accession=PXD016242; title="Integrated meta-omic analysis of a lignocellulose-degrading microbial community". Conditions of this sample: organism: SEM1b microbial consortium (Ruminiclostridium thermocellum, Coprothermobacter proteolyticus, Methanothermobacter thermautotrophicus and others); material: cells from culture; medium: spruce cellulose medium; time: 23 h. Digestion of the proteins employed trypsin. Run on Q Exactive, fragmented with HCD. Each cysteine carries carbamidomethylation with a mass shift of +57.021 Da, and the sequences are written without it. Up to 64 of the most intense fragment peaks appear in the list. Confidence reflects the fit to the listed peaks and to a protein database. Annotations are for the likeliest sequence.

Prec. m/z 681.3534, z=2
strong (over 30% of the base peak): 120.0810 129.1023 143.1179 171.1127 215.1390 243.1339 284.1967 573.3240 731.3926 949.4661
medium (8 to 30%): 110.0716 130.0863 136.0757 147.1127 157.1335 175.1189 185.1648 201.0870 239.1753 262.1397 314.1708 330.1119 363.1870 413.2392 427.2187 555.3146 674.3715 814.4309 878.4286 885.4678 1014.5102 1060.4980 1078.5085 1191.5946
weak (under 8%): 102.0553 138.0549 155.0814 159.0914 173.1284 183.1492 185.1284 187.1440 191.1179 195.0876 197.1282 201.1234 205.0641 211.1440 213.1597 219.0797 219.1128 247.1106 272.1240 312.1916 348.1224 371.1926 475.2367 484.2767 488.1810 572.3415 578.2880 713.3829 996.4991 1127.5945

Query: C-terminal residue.
The residue is lysine (K).

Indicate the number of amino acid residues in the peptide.
The peptide is 13 residues long.

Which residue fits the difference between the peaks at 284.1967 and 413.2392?
Between the peaks lies a gap of 129.0425, matching glutamate (E), for which the residue mass is 129.0426.

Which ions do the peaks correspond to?
y1 +K = 147.1127, y2 +N[Deamidated] = 262.1397, y3 +T = 363.1870, y5 +PL = 573.3240, y6 +T = 674.3715, y7 +G = 731.3926, y8 +M[Oxidation] = 878.4286, y9 +A = 949.4661, y9++ = 475.2367, y10 +E = 1078.5085, y11 +I = 1191.5946, b2 +AV = 171.1127, b3 +I = 284.1967, b4 +E = 413.2392, b5 +A = 484.2767, y1-H2O = 129.1023, y1-NH3 = 130.0863, y5-H2O = 555.3146, y7-H2O = 713.3829, y8-CH4SO = 814.4309, y9-CH4SO = 885.4678, y10-CH4SO = 1014.5102, y10-H2O = 1060.4980, y11-CH4SO = 1127.5945, a2 = 143.1179, internal PL-CO = 183.1492, internal VI-CO = 185.1648, internal LT-CO = 187.1440, internal LT-H2O = 197.1282, internal EA = 201.0870, internal M[Oxidation]G = 205.0641, internal PL = 211.1440, internal VI = 213.1597, internal LT = 215.1390, internal AM[Oxidation] = 219.0797, internal IE = 243.1339, internal TPL = 312.1916, internal IEA = 314.1708, internal EAM[Oxidation]-H2O = 330.1119, internal EAM[Oxidation] = 348.1224, internal PLTN[Deamidated] = 427.2187, E immonium = 102.0553

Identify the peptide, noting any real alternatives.
AVIEAM[Oxidation]GTPLTN[Deamidated]K (confidence 99%)